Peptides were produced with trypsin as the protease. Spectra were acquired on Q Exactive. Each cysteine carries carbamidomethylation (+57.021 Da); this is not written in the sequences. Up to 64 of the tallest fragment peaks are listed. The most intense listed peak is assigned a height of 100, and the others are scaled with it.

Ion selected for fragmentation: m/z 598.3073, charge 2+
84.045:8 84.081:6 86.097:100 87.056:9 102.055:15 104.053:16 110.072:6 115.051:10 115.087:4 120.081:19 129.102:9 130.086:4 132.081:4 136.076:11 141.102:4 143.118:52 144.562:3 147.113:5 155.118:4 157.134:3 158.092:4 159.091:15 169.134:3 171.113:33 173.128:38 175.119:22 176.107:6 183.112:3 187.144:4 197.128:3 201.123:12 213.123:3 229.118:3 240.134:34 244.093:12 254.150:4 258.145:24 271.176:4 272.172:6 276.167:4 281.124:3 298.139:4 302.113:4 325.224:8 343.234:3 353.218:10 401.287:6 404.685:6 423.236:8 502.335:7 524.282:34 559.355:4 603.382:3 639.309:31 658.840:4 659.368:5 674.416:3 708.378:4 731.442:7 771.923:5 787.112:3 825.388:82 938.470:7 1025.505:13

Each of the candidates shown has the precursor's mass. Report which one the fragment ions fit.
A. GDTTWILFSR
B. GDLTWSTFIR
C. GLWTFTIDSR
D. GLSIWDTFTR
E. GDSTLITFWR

D fits best. The counts of b and y ions that match are 1 for A, 1 for B, 3 for C, 10 for D and 1 for E.

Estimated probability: 0.99
Assigned peaks:
* 86.097 = immonium L/I
* 120.081 = immonium F
* 143.118 = a2
* 158.092 = y1-NH3
* 159.091 = immonium W
* 171.113 = b2
* 173.128 = internal LS-CO
* 175.119 = y1
* 183.112 = internal LS-H2O
* 201.123 = internal LS
* 240.134 = b3-H2O
* 258.145 = b3
* 276.167 = y2
* 302.113 = internal WD
* 353.218 = b4-H2O
* 404.685 = y6-NH3²⁺
* 423.236 = y3
* 524.282 = y4
* 639.309 = y5
* 825.388 = y6
* 938.470 = y7
* 1025.505 = y8